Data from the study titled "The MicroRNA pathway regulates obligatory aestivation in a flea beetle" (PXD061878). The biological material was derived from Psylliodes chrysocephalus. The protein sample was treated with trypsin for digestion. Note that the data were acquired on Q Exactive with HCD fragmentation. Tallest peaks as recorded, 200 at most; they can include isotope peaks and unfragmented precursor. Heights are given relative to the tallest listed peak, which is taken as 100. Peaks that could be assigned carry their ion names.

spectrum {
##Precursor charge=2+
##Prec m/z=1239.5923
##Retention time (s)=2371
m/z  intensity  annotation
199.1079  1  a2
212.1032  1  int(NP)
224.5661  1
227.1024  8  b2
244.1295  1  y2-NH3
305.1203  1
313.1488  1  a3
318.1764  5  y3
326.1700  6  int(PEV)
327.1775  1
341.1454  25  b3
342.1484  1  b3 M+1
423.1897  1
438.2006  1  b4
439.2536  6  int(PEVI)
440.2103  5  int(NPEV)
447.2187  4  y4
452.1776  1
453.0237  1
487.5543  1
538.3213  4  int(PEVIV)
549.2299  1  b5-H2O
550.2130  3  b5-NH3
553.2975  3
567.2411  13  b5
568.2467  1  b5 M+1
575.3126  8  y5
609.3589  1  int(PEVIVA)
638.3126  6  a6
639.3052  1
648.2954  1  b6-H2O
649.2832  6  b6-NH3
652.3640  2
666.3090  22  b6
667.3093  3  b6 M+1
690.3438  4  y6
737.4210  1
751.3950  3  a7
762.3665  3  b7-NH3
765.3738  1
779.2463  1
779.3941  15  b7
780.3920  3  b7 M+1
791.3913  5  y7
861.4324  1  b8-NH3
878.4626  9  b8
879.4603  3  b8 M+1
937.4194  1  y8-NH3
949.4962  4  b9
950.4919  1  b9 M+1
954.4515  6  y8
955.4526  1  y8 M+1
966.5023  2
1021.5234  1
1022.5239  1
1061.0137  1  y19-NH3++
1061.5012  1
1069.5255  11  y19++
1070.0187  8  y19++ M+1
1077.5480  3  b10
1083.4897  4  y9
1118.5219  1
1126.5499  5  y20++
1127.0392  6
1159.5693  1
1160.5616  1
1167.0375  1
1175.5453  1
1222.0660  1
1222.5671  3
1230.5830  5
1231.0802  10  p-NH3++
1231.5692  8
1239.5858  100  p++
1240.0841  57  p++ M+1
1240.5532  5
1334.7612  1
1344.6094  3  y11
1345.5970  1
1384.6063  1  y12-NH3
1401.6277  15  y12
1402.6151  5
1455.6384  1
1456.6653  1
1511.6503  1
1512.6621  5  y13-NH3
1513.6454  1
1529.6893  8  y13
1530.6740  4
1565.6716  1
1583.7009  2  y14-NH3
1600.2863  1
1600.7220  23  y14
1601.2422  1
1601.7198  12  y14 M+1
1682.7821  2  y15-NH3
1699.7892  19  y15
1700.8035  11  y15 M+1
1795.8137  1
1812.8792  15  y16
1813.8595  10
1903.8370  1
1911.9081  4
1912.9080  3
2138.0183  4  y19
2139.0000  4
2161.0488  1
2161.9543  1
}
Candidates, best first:
1. PENPEVIVAQGNFEYTDKEGNK, 99%
Modified residues: none | Molecular formula: C108H164N28O39 | Monoisotopic mass: 2477.1710 Da | Mass error: -0.4 ppm | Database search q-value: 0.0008 | From protein: Uncharacterized protein (PSYICH_LOCUS5827, A0A9P0CQN0) | Protein positions: 65-86 | Species: Psylliodes chrysocephalus | Observed mass: 2477.170 Da | Stretches of unproven order: P1-E2, N12-F13, G20-K22